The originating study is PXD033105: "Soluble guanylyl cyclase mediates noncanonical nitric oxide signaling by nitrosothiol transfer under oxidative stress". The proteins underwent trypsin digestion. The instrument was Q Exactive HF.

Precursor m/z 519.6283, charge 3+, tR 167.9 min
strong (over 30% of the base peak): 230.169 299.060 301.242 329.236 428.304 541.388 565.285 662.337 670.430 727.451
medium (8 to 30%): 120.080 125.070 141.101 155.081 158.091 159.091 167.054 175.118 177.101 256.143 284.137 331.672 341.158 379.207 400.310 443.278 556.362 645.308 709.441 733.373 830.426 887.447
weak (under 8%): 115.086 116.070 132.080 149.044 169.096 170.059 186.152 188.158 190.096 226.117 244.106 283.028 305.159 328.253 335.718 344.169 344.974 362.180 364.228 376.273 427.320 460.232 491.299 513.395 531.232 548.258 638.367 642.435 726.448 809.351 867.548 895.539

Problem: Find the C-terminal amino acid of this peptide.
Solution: That is arginine (R).

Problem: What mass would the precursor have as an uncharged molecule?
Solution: Mass (neutral) 1555.863 Da, computed as (m/z − 1.00728) × 3.

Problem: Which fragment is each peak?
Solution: 175.118 = y1; 379.207 = y3; 565.285 = y4; 662.337 = y5; 331.672 = y5^2; 733.373 = y6; 830.426 = y7; 887.447 = y8; 329.236 = b1; 428.304 = b2; 541.388 = b3; 670.430 = b4; 727.451 = b5; 895.539 = b7; 158.091 = y1-NH3; 305.159 = y2-NH3; 362.180 = y3-NH3; 548.258 = y4-NH3; 645.308 = y5-NH3; 709.441 = b5-H2O; 301.242 = a1; 400.310 = a2; 513.395 = a3; 642.435 = a4; 867.548 = a7; 141.101 = int PA-CO; 155.081 = int GP; 169.096 = int PA; 226.117 = int GPA; 244.106 = int WG; 256.143 = int PW-CO; 284.137 = int PW; 341.158 = int PWG; 120.080 = F immonium; 159.091 = W immonium; 230.169 = intact tag

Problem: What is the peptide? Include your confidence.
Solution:
- [TMT6plex]-VVLEGPAPWGFR (confidence 99%)

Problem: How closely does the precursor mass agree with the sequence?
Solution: theoretical_mz=519.6311; error=-5.3 ppm.

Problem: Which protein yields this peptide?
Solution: PDZ and LIM domain protein 7 (Pdlim7, Q3TJD7, Mus musculus), residues 6 to 17; the same sequence is also encoded elsewhere (other genes: 1).